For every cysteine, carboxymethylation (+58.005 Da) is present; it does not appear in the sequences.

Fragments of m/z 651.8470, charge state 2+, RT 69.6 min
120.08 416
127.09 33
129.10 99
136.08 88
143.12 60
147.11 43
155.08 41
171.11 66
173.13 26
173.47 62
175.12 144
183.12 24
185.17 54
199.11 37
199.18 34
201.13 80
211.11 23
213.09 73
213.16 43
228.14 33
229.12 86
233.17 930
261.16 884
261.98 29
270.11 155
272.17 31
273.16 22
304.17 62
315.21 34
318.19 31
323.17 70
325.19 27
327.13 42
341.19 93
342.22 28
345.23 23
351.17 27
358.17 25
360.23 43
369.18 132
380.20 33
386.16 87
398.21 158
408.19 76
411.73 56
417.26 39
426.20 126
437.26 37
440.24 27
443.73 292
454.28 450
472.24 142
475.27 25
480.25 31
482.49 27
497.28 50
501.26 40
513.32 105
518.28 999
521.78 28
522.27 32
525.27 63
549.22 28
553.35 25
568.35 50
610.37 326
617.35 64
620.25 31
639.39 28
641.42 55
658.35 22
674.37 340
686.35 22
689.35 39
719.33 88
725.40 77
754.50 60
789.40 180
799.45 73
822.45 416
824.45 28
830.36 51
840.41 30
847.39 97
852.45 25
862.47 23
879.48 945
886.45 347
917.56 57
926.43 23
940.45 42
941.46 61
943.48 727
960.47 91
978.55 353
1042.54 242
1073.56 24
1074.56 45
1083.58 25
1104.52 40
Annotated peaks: 518.28 y4, 879.48 y9-64, 233.17 a2, 261.16 b2, 943.48 y9, 454.28 y4-64, 120.08 imm(F), 822.45 y8-64, 978.55 y10-64, 886.45 y8, 674.37 y6, 610.37 y6-64, 443.73 y8^2, 1042.54 y10, 789.40 y7, 270.11 internal GPD, 175.12 y1, 472.24 y9^2, 369.18 internal VGPD, 725.40 y7-64, 213.09 internal PD, 617.35 y5, 411.73 y8-64^2, 185.17 internal LV-28, 360.23 b3, 213.16 internal LV, 327.13 internal GPDG, 155.08 internal GP, 501.26 y4-17, 417.26 b4, 127.09 internal GP-28, 342.22 b3-18, 521.78 y10^2, 440.24 y9-64^2, 553.35 y5-64
Top hit: FLVGPDGVPVM(ox)R, 99%
PTMs: oxidation on M11 | Elemental formula: C59H95N15O16S | Intensity explained: 74% | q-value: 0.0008

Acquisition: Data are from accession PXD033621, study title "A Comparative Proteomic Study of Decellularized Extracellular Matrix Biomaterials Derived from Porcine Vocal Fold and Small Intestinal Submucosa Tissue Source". Organism: Sus scrofa. Experimental condition: material: small intestinal submucosa; treatment: decellularized (commercial). Enzyme used for proteolysis: trypsin. Instrument of acquisition: Orbitrap Fusion.